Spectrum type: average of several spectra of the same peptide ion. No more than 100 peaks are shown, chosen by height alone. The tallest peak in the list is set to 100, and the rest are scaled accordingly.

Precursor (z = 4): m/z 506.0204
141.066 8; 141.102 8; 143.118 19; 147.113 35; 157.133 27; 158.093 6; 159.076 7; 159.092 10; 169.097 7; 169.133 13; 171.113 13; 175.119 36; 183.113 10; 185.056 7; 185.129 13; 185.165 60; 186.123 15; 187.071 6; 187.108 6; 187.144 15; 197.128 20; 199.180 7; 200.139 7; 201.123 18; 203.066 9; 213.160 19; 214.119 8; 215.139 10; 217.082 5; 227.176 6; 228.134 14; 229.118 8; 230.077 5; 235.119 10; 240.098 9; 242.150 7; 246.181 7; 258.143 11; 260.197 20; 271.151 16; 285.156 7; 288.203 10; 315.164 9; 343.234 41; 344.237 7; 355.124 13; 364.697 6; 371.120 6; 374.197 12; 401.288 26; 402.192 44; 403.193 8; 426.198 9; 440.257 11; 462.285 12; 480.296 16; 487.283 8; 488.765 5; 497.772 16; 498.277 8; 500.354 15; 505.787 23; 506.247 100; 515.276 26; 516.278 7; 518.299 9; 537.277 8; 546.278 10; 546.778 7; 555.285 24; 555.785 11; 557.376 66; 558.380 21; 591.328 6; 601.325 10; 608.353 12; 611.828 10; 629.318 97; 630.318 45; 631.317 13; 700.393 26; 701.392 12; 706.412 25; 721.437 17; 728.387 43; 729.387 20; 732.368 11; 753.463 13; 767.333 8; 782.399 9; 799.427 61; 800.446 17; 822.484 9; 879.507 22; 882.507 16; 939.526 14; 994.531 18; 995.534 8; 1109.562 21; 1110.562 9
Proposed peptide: RNMINVALN[Deamidated]N[Deamidated]GTLQHPVK (prob. 0.99)
Modified residues: deamidation on N9 and deamidation on N10 | Chemical formula: C86H145N27O27S | Theoretical neutral mass: 2020.0524 Da | Matched intensity: 62% | Bond coverage: 16 of 17
Ions assigned:
ion	m/z
y1	147.11
y2	246.18
y3	343.23
y4	480.30
y5	608.35
y6	721.44
y7	822.48
y8	879.51
y8^2+	440.26
y9	994.53
y9^2+	497.77
y10	1109.56
y10^2+	555.29
y11^2+	611.83
b2	271.15
b3	402.19
b4	515.28
b4^2+	258.14
b5	629.32
b5^2+	315.16
b6	728.39
b6^2+	364.70
b7	799.43
y4-H2O	462.29
y5-NH3	591.33
y9-H2O^2+	488.77
y10-H2O^2+	546.28
b7-NH3	782.40
a3	374.20
a4	487.28
a5	601.33
a6	700.39
GT-H2O internal	141.07
VA-CO internal	143.12
AL-CO internal	157.13
GT internal	159.08
PV-CO internal	169.13
VA internal	171.11
AL internal	185.13
NV-CO internal	186.12
TL-CO internal	187.14
PV internal	197.13
IN-CO internal	200.14
LN[Deamidated]-CO internal	201.12
NV internal	214.12
TL internal	215.14
IN internal	228.13
LN[Deamidated] internal	229.12
HP internal	235.12
LQ internal	242.15
NVA internal	285.16
y3 isotope	344.24
b3 isotope	403.19
y9^2+ isotope	498.28
b4 isotope	516.28
y10-H2O^2+ isotope	546.78
y10^2+ isotope	555.79
b5 isotope	630.32
b5 2nd isotope	631.32
a6 isotope	701.39
b6 isotope	729.39
y9 isotope	995.53
y10 isotope	1110.56

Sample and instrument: The analysed material came from Escherichia coli. Ion dissociation was performed by HCD.